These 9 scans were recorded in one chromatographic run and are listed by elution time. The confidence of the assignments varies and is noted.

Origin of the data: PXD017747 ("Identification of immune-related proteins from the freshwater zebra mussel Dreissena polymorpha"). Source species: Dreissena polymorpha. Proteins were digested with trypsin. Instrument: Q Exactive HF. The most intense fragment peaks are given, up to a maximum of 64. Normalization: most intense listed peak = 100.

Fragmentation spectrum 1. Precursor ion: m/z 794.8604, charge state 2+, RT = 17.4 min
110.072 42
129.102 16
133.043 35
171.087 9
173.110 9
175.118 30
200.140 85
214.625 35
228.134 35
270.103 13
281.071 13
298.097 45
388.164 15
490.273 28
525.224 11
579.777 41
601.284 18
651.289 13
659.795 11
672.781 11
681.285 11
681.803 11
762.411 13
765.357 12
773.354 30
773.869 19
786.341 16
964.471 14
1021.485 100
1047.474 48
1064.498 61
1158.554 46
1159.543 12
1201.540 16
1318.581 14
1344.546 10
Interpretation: unidentified

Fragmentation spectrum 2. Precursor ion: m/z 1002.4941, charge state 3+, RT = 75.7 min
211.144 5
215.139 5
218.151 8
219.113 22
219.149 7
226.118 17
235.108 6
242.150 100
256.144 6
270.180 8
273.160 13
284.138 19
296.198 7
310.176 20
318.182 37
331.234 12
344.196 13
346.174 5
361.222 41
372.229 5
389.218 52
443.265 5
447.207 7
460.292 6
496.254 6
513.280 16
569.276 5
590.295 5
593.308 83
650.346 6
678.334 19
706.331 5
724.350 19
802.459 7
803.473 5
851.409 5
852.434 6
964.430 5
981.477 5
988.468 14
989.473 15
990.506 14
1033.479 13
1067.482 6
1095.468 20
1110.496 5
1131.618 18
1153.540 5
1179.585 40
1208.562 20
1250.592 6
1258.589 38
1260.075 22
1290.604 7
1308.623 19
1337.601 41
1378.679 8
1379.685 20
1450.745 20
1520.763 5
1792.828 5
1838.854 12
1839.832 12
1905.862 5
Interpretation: AVAFVPISGWHGDNMIEPTEKMPWYK via the M+2 peak
How sure: almost certain
Formula: C140H203N33O37S2 | Residues whose order the peaks leave open: A1-A3, P6-I7, S8-W10, G12-I16, P18-T19, Y25-K26
What each peak is: 242.150 b3 | 593.308 y4 | 389.218 b4 | 361.222 a4 | 1179.585 y9 | 1258.589 y21 2+ | 318.182 VAF internal | 219.113 AF internal | 310.176 y2 | 678.334 PISGWH internal | 1308.623 y10 | 284.138 PW internal | 724.350 y5 | 988.468 y16 2+ | 344.196 FVP internal | 1838.854 y15 | 1290.604 y10-H2O | 256.144 PW-CO internal | 496.254 y3 | 852.434 y6 | 590.295 y9 2+ | 981.477 y7 | 1153.540 y19 2+ | 211.144 PI internal

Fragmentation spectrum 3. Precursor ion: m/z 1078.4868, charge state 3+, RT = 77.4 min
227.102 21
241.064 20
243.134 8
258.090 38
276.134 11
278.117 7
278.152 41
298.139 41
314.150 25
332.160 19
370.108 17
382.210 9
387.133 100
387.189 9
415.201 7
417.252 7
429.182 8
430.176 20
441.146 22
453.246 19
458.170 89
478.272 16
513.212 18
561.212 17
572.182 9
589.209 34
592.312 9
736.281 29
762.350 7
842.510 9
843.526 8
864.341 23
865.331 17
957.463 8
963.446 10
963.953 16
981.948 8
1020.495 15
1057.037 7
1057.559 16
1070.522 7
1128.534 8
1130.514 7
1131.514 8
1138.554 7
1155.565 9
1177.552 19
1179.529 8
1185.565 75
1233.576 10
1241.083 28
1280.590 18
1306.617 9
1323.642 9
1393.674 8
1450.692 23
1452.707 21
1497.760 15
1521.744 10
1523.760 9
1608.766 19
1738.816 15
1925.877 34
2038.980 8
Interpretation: C[+57.0215]PEAMFQPSFLGMESAGIH[+57.0215]ETTYNSIMK
How sure: more likely than not
Close rivals: C[+57.0215]PEAMFQPSFLGMESAGIHE[+57.0215]TTYNSIMK (less likely)
What each peak is (top candidate): 387.133 b3 | 458.170 b4 | 1185.565 y21 2+ | 278.152 y2 | 298.139 PEA internal | 258.090 b2 | 1925.877 y17 | 589.209 b5 | 736.281 b6 | 1241.083 y22-NH3 2+ | 314.150 PSF-H2O internal | 864.341 b7 | 1450.692 y12 | 227.102 PE internal | 430.176 a4 | 1608.766 y14 | 332.160 PSF internal | 1280.590 y10 | 561.212 a5 | 963.953 y17 2+ iso1 | 478.272 y4 | 276.134 FQ internal | 963.446 y17 2+ | 1521.744 y13 | 592.312 y5 | 1393.674 y11 | 2038.980 y18 | 957.463 y8 | 1128.534 y20-NH3 2+ | 429.182 PEAM internal

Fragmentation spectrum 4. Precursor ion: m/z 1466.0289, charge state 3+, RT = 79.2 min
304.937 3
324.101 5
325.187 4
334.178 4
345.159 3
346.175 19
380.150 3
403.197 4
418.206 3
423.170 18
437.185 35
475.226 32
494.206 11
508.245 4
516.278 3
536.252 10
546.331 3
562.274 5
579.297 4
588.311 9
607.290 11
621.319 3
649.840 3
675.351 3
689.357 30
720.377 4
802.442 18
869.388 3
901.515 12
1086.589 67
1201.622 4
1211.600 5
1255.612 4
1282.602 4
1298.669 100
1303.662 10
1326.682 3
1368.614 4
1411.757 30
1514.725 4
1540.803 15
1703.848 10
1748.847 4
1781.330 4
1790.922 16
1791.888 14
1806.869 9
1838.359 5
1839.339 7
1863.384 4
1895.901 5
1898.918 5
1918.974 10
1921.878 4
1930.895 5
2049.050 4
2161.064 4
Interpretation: LC[+57.0215]YVALDFEQEM[+15.9949]QTAASSSSLEKSYELPDGQVITIGNER via the M+1 peak
How sure: more likely than not
Close rivals: LC[+57.0215]YVALDFEQEM[+15.9949]Q[+0.9840]TAASSSSLEKSYELPDGQVITIGNER (less likely)
What each peak is (top candidate): 1298.669 y12 | 1086.589 y10 | 437.185 b3 | 475.226 y4 | 689.357 y6 | 1411.757 y13 | 802.442 y7 | 423.170 C[+57.0215]YV internal | 1540.803 y14 | 901.515 y8 | 494.206 C[+57.0215]YVA internal | 607.290 b5 | 1703.848 y15 | 1918.974 y17 | 536.252 b4 | 588.311 y5 | 1838.359 y33 2+ | 1211.600 y22 2+ | 324.101 C[+57.0215]Y internal | 720.377 b6 | 1201.622 y11 | 1368.614 b11 | 1921.878 y35-NH3 2+ | 334.178 YVA internal | 579.297 a5 | 418.206 y3 | 649.840 y12 2+

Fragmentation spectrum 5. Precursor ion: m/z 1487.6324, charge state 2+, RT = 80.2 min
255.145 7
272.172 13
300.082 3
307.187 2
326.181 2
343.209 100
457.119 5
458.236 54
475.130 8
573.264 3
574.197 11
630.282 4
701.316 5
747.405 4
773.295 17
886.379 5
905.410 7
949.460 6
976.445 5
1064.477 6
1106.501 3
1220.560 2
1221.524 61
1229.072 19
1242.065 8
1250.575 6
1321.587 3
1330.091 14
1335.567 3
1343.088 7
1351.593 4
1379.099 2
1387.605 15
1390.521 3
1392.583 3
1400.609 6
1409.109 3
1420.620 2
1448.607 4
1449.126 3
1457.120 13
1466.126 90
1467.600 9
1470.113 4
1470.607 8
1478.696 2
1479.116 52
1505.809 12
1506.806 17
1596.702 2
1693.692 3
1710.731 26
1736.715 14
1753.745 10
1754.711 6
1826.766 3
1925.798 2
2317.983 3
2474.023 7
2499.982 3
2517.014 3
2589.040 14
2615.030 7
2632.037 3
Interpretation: M[+15.9949]CDDELAALVVDNGSSMCKAGFAGDDAPR
How sure: more likely than not
Close rivals: MCDDELAALVVDNGSSM[+15.9949]CKAGFAGDDAPR (less likely)
What each peak is (top candidate): 343.209 y3 | 458.236 y4 | 1479.116 prec-NH3 2+ | 1387.605 b13-H2O | 272.172 y2 | 255.145 y2-NH3 | 2615.030 b26-NH3 | 905.410 y9 | 976.445 y10 | 701.316 y7 | 630.282 y6 | 2632.037 b26 | 2499.982 b25-NH3 | 2517.014 b25 | 573.264 y5 | 326.181 y3-NH3

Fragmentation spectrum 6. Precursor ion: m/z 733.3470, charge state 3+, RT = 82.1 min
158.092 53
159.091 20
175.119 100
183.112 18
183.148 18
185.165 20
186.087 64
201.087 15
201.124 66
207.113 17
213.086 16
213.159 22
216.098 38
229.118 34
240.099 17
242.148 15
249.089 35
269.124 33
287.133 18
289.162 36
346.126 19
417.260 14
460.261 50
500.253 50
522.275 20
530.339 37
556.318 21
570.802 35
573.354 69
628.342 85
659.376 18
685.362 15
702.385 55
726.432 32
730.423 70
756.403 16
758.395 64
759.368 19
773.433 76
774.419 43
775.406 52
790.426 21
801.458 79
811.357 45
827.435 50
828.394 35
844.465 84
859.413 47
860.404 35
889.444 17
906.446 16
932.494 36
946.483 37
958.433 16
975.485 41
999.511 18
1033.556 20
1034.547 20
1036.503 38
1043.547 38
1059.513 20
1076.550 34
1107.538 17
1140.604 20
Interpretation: NATNVEQAFM[+15.9949]TMAAEIK[+43.0058]NR
How sure: highly likely
Formula: C90H148N28O32S2 | Precursor error: -2.9 ppm | Residues whose order the peaks leave open: N1-A2, N4-V5, E6-A8, F9-M10
What each peak is: 175.119 y1 | 844.465 y7 | 773.433 y6 | 573.354 y4 | 201.124 VE-CO internal | 186.087 b2 | 702.385 y5 | 158.092 a2 | 460.261 y3 | 827.435 y7-NH3 | 500.253 b5 | 811.357 b8-NH3 | 975.485 y8 | 216.098 TN internal | 289.162 y2 | 828.394 b8 | 249.089 M[+15.9949]T internal | 229.118 VE internal | 1076.550 y9 | 269.124 b3-H2O | 556.318 y4-NH3 | 1059.513 y9-NH3 | 287.133 b3 | 958.433 b9-NH3 | 756.403 y6-NH3 | 201.087 AE internal | 685.362 y5-NH3

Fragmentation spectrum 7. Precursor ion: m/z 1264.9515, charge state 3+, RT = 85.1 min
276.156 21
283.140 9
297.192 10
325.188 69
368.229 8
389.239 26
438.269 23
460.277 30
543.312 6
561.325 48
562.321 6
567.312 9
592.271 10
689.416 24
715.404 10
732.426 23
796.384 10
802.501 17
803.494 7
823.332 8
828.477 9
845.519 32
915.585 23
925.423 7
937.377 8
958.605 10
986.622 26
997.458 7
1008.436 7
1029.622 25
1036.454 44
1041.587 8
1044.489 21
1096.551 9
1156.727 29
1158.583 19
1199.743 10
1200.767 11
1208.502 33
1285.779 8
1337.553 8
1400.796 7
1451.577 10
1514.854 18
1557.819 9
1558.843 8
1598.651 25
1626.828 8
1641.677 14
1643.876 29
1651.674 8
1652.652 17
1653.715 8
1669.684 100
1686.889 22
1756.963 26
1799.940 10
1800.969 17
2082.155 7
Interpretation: no peptide assigned

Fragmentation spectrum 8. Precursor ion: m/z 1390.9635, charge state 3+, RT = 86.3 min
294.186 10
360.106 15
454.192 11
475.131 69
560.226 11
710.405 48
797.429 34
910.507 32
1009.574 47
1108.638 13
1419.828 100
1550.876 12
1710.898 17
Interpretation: DEDDIGAGDQGLMFGYATDETEEC[+57.0215]MPLTVVLSHQLNAK via the M+1 peak
How sure: highly likely
Formula: C176H273N45O66S3 | Residues whose order the peaks leave open: D1-D3, I5-E23, P26-T28, H33-K38
What each peak is: 1419.828 y13 | 475.131 b4 | 710.405 y6 | 1009.574 y9 | 797.429 y7 | 910.507 y8 | 1710.898 y15 | 360.106 b3 | 1108.638 y10 | 1550.876 y14

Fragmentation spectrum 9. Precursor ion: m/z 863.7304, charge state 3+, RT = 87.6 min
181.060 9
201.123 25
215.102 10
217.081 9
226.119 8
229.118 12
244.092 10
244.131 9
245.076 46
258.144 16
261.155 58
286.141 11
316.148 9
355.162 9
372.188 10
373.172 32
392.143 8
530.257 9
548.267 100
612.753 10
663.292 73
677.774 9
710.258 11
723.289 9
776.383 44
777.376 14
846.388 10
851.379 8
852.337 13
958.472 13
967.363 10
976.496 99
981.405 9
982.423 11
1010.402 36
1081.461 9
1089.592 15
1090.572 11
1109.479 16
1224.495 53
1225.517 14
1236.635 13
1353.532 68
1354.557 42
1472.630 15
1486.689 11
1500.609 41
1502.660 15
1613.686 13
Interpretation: SGLDEADQTAVDEFLLSLDGTENK plus a sodium ion in place of a proton (+21.982 Da), site not determined
How sure: highly likely
What each peak is: 548.267 y5 | 976.496 y9 | 663.292 y6 | 1353.532 b13 | 261.155 y2 | 1224.495 b12 | 245.076 DE internal | 776.383 y7 | 1500.609 b14 | 1010.402 b10 | 373.172 b4 | 201.123 LS internal | 258.144 b3 | 1109.479 b11 | 1613.686 b15 | 958.472 y9-H2O | 1236.635 y11 | 229.118 LD internal | 710.258 b7 | 286.141 GLD internal | 372.188 y3-H2O | 244.092 DQ internal | 846.388 y8-NH3 | 215.102 VD internal | 217.081 DE-CO internal | 244.131 y2-NH3 | 316.148 SLD internal | 530.257 y5-H2O | 355.162 b4-H2O | 392.143 DEF internal